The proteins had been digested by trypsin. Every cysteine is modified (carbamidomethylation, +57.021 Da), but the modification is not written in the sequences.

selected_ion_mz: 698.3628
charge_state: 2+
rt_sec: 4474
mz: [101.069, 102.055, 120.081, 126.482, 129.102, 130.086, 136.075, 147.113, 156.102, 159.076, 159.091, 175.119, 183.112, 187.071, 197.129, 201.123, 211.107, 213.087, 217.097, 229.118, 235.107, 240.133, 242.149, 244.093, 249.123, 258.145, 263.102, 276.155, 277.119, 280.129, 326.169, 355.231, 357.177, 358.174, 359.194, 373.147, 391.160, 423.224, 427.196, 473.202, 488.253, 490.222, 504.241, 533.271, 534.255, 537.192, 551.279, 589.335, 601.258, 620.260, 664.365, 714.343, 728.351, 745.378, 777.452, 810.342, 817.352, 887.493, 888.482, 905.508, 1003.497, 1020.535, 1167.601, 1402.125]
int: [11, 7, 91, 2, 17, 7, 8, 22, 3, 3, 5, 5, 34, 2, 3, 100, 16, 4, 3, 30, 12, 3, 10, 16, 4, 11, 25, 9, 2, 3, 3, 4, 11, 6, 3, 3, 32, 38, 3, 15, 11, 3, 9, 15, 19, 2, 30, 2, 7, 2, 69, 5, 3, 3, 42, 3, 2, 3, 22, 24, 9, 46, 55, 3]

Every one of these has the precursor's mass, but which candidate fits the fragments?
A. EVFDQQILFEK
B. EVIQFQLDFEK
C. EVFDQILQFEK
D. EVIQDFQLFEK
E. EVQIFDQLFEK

Pick C, EVFDQILQFEK.

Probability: 99%
Marked peaks: 201.123 (a2+), 120.081 (immonium F), 664.365 (y5+), 1167.601 (y9+), 1020.535 (y8+), 777.452 (y6+), 423.224 (y3+), 391.160 (int FDQ), 229.118 (b2+), 551.279 (y4+), 263.102 (int FD), 905.508 (y7+), 147.113 (y1+), 888.482 (y7-NH3+), 534.255 (y4-NH3+), 129.102 (y1-H2O+), 244.093 (int DQ), 211.107 (b2-H2O+), 473.202 (b4-H2O+), 533.271 (y4-H2O+), 235.107 (int FD-CO), 357.177 (int DQI), 258.145 (y2-H2O+), 101.069 (immonium Q), 242.149 (int QI), 504.241 (int FDQI), 276.155 (y2+), 130.086 (y1-NH3+), 102.055 (a1+), 601.258 (b5-H2O+), 358.174 (b3-H2O+), 714.343 (b6-H2O+), 249.123 (int FE-CO), 355.231 (int QIL), 887.493 (y7-H2O+), 277.119 (int FE)